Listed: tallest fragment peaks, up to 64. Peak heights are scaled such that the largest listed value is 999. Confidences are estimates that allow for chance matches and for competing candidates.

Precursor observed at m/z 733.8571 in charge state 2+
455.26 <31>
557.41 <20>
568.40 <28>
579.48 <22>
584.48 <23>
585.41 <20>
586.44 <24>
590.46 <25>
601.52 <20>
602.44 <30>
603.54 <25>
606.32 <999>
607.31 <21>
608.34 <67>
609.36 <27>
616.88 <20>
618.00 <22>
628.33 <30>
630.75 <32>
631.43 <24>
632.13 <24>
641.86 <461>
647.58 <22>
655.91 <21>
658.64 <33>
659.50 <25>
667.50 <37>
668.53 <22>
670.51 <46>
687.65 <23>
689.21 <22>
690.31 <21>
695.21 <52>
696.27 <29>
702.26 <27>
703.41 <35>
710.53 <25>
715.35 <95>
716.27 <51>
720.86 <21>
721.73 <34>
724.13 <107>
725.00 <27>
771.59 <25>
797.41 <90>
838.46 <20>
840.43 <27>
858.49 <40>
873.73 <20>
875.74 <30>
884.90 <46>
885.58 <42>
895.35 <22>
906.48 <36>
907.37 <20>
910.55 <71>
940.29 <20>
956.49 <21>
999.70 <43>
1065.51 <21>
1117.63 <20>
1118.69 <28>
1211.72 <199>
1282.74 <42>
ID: AIAPGFISTDMTDK (confidence 85%); something else (confidence 15%)
Chemical formula: C64H103N15O22S; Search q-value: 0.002; From protein: 3-oxoacyl-[acyl-carrier-protein] reductase FabG (fabG, P51831); Organism: Bacillus subtilis; Observed mass: 1465.700 Da; Order not shown by the fragments: A1-I2, P4-F6, D10-K14
Fragment ions:
- b(6), 557.41
- y(11)++, 606.32
- y(5), 609.36
- y(12)++, 641.86
- b(7), 670.51
- y(6), 710.53
- y(7), 797.41
- b(9), 858.49
- y(8), 910.55
- y(11), 1211.72
- y(12), 1282.74

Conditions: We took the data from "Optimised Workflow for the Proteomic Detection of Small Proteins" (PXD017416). The material is from Bacillus subtilis subsp. subtilis str. 168. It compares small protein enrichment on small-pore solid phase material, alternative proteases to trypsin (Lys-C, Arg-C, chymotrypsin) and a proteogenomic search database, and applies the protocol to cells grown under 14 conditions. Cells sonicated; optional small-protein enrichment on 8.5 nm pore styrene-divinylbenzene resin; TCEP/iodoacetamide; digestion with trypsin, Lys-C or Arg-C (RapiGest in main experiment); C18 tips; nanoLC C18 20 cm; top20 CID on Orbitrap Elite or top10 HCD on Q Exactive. Experimental condition: strain: 168 trp+; material: cells (intracellular proteins); extract: Arg-C digest; method: LTQ Orbitrap Elite, CID. Proteolysis: trypsin. Fragmentation = CID. Fragments were measured at unit resolution, so match them within 0.5 m/z.